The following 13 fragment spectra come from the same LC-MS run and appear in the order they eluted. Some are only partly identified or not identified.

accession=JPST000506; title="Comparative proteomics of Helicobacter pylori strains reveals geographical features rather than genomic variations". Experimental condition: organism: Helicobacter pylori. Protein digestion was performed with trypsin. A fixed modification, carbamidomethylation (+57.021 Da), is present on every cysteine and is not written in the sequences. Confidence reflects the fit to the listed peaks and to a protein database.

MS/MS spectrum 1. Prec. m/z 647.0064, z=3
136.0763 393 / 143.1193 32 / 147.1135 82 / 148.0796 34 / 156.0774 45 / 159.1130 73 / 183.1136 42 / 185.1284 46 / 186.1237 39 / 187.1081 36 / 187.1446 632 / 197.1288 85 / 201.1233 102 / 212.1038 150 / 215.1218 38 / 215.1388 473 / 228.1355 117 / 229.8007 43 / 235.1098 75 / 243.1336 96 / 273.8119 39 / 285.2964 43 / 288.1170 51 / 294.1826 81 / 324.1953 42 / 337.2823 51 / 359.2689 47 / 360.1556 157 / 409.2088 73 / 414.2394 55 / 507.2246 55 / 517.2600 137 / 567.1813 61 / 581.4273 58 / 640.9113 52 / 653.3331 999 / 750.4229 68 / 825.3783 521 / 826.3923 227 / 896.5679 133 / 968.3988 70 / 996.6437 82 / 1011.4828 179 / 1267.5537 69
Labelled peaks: y1 +K 147.1135, y2 +F 294.1826, y3 +D 409.2088, y5 +PF 653.3331, y7 +GD 825.3783, y9 +SV 1011.4828, b2 +TL 215.1388, b2-H2O 197.1288, a2 187.1446, SV-CO internal 159.1130, LS-H2O internal 183.1136, SV internal 187.1081, LS internal 201.1233, DPF internal 360.1556, PFDF internal 507.2246
Rank 1: TLIDATLSLSVGDPFDFK (prob. 0.90)
Backbone bonds with an ion: 7 of 17

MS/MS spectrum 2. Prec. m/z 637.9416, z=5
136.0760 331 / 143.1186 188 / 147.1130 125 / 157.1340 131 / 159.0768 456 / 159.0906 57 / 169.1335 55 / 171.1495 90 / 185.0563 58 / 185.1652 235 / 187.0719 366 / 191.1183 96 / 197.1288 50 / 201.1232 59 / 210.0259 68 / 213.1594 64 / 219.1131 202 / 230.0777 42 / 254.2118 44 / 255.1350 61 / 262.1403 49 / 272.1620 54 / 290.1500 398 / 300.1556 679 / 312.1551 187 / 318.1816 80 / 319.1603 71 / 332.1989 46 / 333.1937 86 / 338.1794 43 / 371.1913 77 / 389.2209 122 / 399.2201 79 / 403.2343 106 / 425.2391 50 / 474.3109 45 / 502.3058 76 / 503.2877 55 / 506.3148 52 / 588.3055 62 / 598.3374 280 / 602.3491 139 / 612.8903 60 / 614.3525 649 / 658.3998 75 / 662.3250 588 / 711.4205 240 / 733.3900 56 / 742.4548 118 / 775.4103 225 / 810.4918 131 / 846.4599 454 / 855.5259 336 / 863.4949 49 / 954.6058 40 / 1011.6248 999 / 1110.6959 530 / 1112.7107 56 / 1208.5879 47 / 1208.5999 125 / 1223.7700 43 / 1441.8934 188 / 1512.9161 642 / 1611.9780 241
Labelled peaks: y1 +K 147.1130, y2 +D 262.1403, y4 +LQ 503.2877, y5 +V 602.3491, y6 +M 733.3900, a2 171.1495, immonium Y 136.0760
Rank 1: VVPVDIYLPGCAPRPETLQYALMVLQDK (prob. 0.60)
Apparently also in the isolation window: DALVAFALVGVLKPVVGDK [z=3] - b2 187.0719, b3 300.1556, y3 319.1603, y6 614.3525, y8 855.5259, y10 1011.6248, y12 1223.7700, y15 1512.9161, y16 1611.9780

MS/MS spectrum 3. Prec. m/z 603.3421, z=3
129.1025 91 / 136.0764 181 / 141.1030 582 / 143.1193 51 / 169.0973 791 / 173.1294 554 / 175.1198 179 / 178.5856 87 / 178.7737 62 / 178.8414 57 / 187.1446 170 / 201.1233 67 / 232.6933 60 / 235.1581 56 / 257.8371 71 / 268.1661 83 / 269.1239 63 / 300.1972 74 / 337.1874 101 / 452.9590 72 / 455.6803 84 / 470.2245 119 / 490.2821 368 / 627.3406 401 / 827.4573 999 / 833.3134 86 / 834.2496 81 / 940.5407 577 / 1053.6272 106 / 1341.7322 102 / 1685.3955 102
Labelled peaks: no assignments
Rank 1: no peptide assigned

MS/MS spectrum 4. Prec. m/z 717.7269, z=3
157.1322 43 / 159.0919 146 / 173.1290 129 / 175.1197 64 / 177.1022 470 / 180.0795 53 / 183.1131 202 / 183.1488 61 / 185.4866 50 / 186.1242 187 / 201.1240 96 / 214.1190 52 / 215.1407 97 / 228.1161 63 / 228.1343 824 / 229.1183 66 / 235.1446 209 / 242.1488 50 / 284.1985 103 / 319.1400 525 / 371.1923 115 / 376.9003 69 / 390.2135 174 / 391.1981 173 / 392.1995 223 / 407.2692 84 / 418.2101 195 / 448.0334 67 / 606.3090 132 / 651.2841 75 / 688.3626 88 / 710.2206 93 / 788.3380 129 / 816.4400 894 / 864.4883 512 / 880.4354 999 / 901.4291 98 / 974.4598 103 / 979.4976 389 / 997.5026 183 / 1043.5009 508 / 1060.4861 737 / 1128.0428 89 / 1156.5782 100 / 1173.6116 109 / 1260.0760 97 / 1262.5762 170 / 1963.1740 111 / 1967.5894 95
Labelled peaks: y1 +R 175.1197, y7++ 392.1995, y8 +P 880.4354, y9 +Y 1043.5009, y10 +I 1156.5782, y8-CH4SO 816.4400, y9-CH4SO 979.4976, b9-H2O 864.4883, LGA internal 242.1488
Rank 1: QNVVLGALSIIYPLYM[Oxidation]GGAR (prob. 0.45); else QNVVIGALSIIYPLYM[Oxidation]GGAR (prob. 0.45)
The sequence fits with Ile and with Leu.

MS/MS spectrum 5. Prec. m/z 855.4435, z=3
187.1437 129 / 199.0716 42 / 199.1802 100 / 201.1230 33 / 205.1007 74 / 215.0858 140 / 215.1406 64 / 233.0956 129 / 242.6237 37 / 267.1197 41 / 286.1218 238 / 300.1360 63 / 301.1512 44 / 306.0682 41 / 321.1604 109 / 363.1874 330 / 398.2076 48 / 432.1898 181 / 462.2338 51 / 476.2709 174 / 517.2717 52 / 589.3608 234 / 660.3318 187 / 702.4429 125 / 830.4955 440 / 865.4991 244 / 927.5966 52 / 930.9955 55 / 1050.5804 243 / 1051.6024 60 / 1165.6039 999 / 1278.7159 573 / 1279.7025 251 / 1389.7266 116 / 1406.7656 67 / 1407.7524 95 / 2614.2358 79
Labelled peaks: no assignments
Rank 1: no confident match
A peptide near this m/z would explain some peaks: MTAQLDNAYILLTDK [z=2] - b2 233.0956, y3 363.1874, b4 432.1898, y4 476.2709, y6 702.4429, y7 865.4991, y9 1050.5804, y10 1165.6039

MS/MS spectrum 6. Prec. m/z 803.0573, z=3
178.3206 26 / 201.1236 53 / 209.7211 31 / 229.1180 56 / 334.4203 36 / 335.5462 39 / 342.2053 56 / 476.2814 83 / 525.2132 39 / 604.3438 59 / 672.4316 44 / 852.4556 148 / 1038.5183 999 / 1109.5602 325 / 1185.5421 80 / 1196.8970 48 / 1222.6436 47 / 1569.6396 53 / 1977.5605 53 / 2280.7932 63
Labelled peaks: y4 476.2814, y5 +Q 604.3438, y7 +TF 852.4556, y9 +GE 1038.5183, y10 +A 1109.5602, y11 +L 1222.6436, b11 1185.5421
Rank 1: SVDM[Oxidation]GFFSGIQLAGETFQSTLR (prob. 0.90)
Backbone bonds with an ion: 6 of 21

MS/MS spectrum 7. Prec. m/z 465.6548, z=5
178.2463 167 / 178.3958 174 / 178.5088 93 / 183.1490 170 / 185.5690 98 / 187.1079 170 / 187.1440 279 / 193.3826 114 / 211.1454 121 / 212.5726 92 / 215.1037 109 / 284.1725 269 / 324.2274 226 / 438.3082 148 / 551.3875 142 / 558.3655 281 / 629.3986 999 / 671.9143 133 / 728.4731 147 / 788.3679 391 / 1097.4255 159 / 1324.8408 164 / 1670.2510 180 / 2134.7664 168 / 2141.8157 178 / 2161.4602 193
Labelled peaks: y2 +HK 284.1725, y12++ 788.3679, b4 438.3082, b5 +L 551.3875, b2-NH3 211.1454
Rank 1: KVPLLVVDVWEHAYYIDHK (prob. 0.60)

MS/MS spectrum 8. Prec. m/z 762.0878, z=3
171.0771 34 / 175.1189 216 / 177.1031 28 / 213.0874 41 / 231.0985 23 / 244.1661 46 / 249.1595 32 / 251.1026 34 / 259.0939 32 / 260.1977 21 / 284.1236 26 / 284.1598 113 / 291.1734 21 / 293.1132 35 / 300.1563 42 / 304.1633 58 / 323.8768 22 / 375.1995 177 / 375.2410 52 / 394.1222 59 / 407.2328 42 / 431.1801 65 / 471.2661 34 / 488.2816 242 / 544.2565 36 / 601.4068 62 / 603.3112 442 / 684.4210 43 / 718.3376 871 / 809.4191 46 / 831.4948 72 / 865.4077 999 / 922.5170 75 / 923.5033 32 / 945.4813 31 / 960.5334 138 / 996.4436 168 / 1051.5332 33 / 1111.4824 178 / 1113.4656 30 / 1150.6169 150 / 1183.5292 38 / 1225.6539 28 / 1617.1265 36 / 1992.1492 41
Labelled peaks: y1 +R 175.1189, y3 +SI 375.2410, y5 +IL 601.4068, y7 +TE 831.4948, y8 +E 960.5334, b4 471.2661, b11 1225.6539
Rank 1: IPM[Oxidation]ILVLGNEEVETEILSIR (prob. 0.90)
Backbone bonds with an ion: 7 of 19

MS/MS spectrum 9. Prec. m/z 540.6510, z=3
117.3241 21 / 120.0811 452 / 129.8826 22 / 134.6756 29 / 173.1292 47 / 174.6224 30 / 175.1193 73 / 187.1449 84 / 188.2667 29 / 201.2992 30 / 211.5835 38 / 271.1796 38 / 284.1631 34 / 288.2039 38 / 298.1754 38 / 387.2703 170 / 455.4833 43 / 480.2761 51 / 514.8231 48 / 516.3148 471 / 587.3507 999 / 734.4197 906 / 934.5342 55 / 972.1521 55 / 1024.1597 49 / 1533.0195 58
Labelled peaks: y1 +R 175.1193, y2 +I 288.2039, y3 +V 387.2703, y4 +E 516.3148, y5 +A 587.3507, y6 +F 734.4197, y8 +SL 934.5342, y2-NH3 271.1796, b3-H2O 298.1754, a2 187.1449, immonium F 120.0811
Rank 1: ITTLSVASLFAEVIR (prob. 0.99)
Backbone bonds with an ion: 7 of 14

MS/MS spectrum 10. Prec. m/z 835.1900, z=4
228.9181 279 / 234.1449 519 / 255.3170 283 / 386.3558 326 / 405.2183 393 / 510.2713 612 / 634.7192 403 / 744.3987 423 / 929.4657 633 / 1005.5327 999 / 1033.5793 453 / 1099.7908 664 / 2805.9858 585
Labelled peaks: y2 +SK 234.1449, y14++ 744.3987, b10 1005.5327
Rank 1: LGVEAEVHGIIGATENM[Oxidation]IGPAAYKPDDILISK (prob. 0.60)

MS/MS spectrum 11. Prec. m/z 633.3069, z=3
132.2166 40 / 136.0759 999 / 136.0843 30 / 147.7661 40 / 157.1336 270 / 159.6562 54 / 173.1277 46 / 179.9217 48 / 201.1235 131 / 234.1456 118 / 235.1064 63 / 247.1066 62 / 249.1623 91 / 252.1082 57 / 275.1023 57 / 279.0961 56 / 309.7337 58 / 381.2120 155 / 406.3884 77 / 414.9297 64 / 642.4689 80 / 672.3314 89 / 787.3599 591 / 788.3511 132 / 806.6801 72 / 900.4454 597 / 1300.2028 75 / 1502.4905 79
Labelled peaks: y2 +SK 234.1456, y3 +F 381.2120, y5 +YQ 672.3314, y6 +D 787.3599, y7 +L 900.4454, a2 157.1336, FS internal 235.1064, DY internal 279.0961, immonium Y 136.0759
Rank 1: ALEYGIGMYLDYQFSK (prob. 0.90)
Backbone bonds with an ion: 5 of 15

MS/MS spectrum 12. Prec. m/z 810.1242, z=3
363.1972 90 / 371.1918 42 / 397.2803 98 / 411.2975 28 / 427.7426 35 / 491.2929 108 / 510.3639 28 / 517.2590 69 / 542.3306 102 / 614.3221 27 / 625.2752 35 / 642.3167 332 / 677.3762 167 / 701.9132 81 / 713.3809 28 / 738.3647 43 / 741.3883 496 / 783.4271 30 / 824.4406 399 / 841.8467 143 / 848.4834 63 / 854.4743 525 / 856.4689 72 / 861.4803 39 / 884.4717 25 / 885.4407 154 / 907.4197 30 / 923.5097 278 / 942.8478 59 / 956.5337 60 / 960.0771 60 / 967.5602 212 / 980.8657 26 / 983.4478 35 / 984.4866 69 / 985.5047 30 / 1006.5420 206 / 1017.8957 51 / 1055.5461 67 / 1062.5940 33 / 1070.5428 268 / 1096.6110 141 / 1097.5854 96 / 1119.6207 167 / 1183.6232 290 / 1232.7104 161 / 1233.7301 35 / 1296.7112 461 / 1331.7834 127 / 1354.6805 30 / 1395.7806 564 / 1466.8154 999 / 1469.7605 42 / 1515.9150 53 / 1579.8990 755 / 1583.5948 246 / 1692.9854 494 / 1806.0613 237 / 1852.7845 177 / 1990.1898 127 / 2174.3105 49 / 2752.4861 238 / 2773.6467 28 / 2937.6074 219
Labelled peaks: y5 625.2752, y6 +L 738.3647, y7 +F 885.4407, y8 +V 984.4866, y9 +I 1097.5854, b12 1331.7834, y10-NH3++ 614.3221
Rank 1: VLPIFSIGIPFFIVFLMDGFR (prob. 0.45); else VLPLFSIGIPFFIVFLMDGFR (prob. 0.45)
The sequence fits with Ile and with Leu.

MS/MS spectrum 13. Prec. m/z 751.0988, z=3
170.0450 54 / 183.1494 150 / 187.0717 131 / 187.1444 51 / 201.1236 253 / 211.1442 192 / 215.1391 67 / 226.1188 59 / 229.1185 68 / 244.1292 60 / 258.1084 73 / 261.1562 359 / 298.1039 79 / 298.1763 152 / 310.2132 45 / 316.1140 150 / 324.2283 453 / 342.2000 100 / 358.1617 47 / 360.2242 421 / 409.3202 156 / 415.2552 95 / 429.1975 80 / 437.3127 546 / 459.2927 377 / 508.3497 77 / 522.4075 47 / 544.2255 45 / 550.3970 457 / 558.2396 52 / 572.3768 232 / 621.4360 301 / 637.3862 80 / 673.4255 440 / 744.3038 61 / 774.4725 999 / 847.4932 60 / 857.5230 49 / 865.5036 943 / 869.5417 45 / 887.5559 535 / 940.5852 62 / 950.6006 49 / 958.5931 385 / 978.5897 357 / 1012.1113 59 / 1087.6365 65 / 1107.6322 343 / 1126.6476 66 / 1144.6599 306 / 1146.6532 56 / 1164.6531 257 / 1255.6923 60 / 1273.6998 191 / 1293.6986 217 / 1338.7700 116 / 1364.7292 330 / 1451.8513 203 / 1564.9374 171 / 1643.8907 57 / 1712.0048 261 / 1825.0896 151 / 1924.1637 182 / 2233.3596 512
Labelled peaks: y2 +NK 261.1562, y3 +V 360.2242, y4 +V 459.2927, y5 +L 572.3768, y6 +T 673.4255, y7 +T 774.4725, y8 +L 887.5559, y9 +A 958.5931, y10 +E 1087.6365, y11 +G 1144.6599, y12 +E 1273.6998, b2 +PL 211.1442, b3 +L 324.2283, b4 +I 437.3127, b5 +I 550.3970, b6 +A 621.4360, b8 +ED 865.5036, b9 +I 978.5897, b10 +E 1107.6322, b11 +G 1164.6531, b12 +E 1293.6986, b13 +A 1364.7292, y2-NH3 244.1292, y8-H2O 869.5417, y9-H2O 940.5852, y11-H2O 1126.6476, y12-H2O 1255.6923, b8-H2O 847.4932, a2 183.1494, a4 409.3202, EG internal 187.0717, LT-CO internal 187.1444, DI-CO internal 201.1236, LT internal 215.1391, DI internal 229.1185, GEA internal 258.1084, AED-H2O internal 298.1039, AED internal 316.1140, EDI internal 358.1617, TTLV internal 415.2552, IAED internal 429.1975
Rank 1: PLLIIAEDIEGEALTTLVVNK (prob. 0.90)
Backbone bonds with an ion: 17 of 20